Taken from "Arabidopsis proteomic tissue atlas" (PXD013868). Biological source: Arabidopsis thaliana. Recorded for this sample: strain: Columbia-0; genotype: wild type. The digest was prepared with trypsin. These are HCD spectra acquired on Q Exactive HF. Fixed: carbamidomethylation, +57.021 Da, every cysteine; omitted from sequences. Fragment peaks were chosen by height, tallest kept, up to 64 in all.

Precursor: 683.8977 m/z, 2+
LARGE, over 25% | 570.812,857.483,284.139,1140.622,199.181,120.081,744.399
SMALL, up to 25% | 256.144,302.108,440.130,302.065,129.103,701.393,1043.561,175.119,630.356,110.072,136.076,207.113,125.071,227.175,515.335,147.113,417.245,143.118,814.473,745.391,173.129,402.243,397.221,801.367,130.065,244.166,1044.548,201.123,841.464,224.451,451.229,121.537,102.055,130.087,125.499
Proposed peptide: IIPWINNVLER 99%
Modified residues: none
Formula: C64H103N17O16
Theoretical neutral mass: 1365.7769 Da
Error: +2.9 ppm
Intensity explained: 63%
Cleavages seen: 7 of 10
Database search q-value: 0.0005
Neutral mass: 1365.781 Da
Order not shown by the fragments: N7-V8, L9-E10
Assigned peaks:
m/z 175.12: y1
m/z 417.25: y3
m/z 630.36: y5
m/z 744.40: y6
m/z 857.48: y7
m/z 1043.56: y8
m/z 1140.62: y9
m/z 570.81: y9^2+
m/z 227.18: b2
m/z 199.18: a2
m/z 256.14: PW-28 internal
m/z 284.14: PW internal
m/z 397.22: IPW internal
m/z 102.06: immonium E